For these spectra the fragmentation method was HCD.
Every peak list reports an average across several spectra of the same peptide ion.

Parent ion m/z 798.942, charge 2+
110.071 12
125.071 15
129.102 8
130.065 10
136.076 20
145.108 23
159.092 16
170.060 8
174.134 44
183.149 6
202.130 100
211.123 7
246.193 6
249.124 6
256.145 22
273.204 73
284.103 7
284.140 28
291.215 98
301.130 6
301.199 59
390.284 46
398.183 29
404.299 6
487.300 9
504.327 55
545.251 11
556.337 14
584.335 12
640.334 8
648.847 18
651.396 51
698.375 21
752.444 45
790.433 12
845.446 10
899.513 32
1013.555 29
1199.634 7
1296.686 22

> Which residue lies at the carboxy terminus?
K, that is, lysine.

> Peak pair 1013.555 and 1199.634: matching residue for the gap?
Gap of 186.079 observed, consistent with residue mass 186.079 for tryptophan (W).

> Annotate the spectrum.
y1 +K(itraq4) = 291.215, y2 +V = 390.284, y3 +N = 504.327, y4 +F = 651.396, y5 +T = 752.444, y6 +F = 899.513, y7 +N = 1013.555, y8 +W = 1199.634, y9 +P = 1296.686, y9(2+) = 648.847, b1 +(itraq4)-G = 202.130, b2 +V = 301.199, b4 +PW = 584.335, b5 +N = 698.375, b6 +F = 845.446, y3-NH3 = 487.300, y9-NH3(2+) = 640.334, a1 = 174.134, a2 = 273.204, a4 = 556.337, parent-NH3(2+) = 790.433, internal FT = 249.124, internal PW-CO = 256.145, internal PW = 284.140, internal WN = 301.130, internal PWN = 398.183, internal PWNF = 545.251, Imm-W = 159.092, cleaved tag = 145.108

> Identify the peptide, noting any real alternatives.
(itraq4)-GVPWNFTFNVK(itraq4)
How sure: 99%